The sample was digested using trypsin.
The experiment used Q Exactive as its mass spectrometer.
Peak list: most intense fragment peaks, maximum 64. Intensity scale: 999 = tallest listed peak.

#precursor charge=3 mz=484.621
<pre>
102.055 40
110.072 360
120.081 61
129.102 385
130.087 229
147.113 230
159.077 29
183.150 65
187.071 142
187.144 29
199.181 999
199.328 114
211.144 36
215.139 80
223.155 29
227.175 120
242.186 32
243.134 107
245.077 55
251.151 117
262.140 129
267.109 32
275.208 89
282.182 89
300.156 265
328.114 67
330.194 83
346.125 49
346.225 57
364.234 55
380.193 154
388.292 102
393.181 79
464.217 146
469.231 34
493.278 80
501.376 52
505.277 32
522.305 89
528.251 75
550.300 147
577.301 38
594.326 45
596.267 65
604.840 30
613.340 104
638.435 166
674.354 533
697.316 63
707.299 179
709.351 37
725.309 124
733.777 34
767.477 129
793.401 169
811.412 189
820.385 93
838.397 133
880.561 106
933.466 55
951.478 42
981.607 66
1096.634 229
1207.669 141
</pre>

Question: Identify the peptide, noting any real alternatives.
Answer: LIEDTLEHILKK
Assignment confidence: confident, 99%

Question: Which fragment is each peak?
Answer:
immonium E: 102.06
immonium H: 110.07
y1-H2O: 129.10
y1-NH3: 130.09
y1: 147.11
int TL-CO: 187.14
a2: 199.18
int TL: 215.14
int HI-CO: 223.16
b2: 227.18
int LK: 242.19
int IE: 243.13
int ED: 245.08
int HI: 251.15
int EH: 267.11
y2: 275.21
int EDT-H2O: 328.11
int EDT: 346.13
int HIL: 364.23
int LEH: 380.19
y3: 388.29
int LEHI: 493.28
y4: 501.38
y10++: 613.34
y5: 638.44
y6: 767.48
y7: 880.56
b8-H2O: 933.47
b8: 951.48
y8: 981.61
y9: 1096.63
y10-H2O: 1207.67
Further peaks fit a co-eluting peptide: IIGELIHPIAMDK [z=3] - y2 262.14, y3 393.18, y4 464.22, y5 577.30, y6 674.35, y7 811.41